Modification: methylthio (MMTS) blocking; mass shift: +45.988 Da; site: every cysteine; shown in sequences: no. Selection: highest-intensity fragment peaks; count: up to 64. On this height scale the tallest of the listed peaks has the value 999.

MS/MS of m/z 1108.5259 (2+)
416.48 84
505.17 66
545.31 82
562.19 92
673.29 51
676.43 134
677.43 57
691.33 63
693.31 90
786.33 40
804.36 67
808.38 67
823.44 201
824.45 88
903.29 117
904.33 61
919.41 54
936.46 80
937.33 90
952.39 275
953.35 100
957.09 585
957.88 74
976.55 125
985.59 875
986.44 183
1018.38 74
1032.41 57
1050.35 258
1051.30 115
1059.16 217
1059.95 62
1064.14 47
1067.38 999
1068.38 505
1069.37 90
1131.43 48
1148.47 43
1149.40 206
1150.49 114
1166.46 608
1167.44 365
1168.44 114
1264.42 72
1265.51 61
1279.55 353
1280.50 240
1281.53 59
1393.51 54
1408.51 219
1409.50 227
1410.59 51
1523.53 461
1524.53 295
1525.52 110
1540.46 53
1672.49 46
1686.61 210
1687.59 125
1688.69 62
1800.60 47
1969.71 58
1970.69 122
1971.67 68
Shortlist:
* VFGPEYDELVDEFMEAVVK	99%
Precursor error: -1.0 ppm; Intensity explained: 84%; Species: Bemisia tabaci; Observed mass: 2215.037 Da
Identified fragments: 545.31 y5, 676.43 y6, 823.44 y7, 952.39 y8, 1067.38 y9, 1166.46 y10, 1279.55 y11, 1408.51 y12, 1523.53 y13, 1686.61 y14, 957.09 y16²⁺, 1969.71 y17, 985.59 y17²⁺, 1059.16 y18²⁺, 693.31 b6, 808.38 b7, 937.33 b8, 1050.35 b9, 1149.40 b10, 1264.42 b11, 1393.51 b12, 1540.46 b13, 1800.60 b15, 1970.69 b17, 1148.47 y10-H2O, 976.55 y17-H2O²⁺, 919.41 b8-H2O, 1032.41 b9-H2O, 1131.43 b10-H2O, 677.43 y6 M+1, 824.45 y7 M+1, 953.35 y8 M+1, 1051.30 b9 M+1, 1068.38 y9 M+1, 1150.49 b10 M+1, 1167.44 y10 M+1, 1265.51 b11 M+1, 1280.50 y11 M+1, 1409.50 y12 M+1, 1524.53 y13 M+1, 1687.59 y14 M+1, 1971.67 b17 M+1

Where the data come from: The sample analysed here came from Bemisia tabaci. Experimental condition: material: whole adult insects; medium: cotton seedlings. Digestion of the proteins employed trypsin. Data acquired on LTQ Orbitrap Velos. Fragment m/z values are accurate only to about 0.5.